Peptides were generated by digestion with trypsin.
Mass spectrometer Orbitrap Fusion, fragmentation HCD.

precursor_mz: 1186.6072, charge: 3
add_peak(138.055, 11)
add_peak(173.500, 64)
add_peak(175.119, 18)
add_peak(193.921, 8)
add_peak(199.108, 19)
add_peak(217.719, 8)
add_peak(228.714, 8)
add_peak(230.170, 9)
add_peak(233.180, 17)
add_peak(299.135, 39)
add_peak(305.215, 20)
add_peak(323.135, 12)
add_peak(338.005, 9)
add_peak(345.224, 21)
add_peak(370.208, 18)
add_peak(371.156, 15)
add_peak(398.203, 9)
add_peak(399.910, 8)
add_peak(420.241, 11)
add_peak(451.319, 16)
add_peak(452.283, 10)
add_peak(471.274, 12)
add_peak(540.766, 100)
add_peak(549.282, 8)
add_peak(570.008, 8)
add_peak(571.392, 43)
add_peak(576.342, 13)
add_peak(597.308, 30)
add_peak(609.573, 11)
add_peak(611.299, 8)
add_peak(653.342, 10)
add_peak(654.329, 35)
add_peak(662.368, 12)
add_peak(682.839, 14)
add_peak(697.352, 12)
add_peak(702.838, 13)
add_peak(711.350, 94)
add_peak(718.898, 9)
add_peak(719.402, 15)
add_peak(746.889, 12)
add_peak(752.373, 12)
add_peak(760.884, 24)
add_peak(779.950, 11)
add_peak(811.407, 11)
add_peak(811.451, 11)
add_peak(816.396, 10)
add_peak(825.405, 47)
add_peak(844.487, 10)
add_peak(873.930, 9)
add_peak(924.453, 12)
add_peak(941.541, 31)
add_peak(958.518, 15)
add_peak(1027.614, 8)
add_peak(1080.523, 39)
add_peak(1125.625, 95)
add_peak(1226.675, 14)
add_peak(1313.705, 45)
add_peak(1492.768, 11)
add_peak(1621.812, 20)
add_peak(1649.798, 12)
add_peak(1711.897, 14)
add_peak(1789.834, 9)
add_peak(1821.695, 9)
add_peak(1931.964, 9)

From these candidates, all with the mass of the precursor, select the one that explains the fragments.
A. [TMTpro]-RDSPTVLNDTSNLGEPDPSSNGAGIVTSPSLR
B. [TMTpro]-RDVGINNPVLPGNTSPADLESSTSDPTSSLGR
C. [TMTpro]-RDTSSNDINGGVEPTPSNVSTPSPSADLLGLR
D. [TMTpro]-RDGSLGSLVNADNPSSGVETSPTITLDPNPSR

Candidate C: [TMTpro]-RDTSSNDINGGVEPTPSNVSTPSPSADLLGLR. Tally of matched b and y ions: 2 for A, 3 for B, 21 for C and 3 for D.

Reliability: 0.98
Identified fragments:
175.119,y1 +R
345.224,y3 +GL
571.392,y5 +LL
844.487,y8 +SAD
941.541,y9 +P
471.274,y9 2+
1125.625,y11 +PS
1226.675,y12 +T
1313.705,y13 +S
576.342,b2 +[TMTpro]-RD
1080.523,b7
540.766,b7 2+
597.308,b8 2+ +I
654.329,b9 2+ +N
682.839,b10 2+ +G
711.350,b11 2+ +G
760.884,b12 2+ +V
1649.798,b13 +E
825.405,b13 2+
873.930,b14 2+ +P
924.453,b15 2+ +T
702.838,b11-NH3 2+
752.373,b12-NH3 2+
816.396,b13-H2O 2+
1621.812,a13
199.108,int. PT
299.135,int. PSN
371.156,int. PSAD
398.203,int. PSNV
305.215,cleaved tag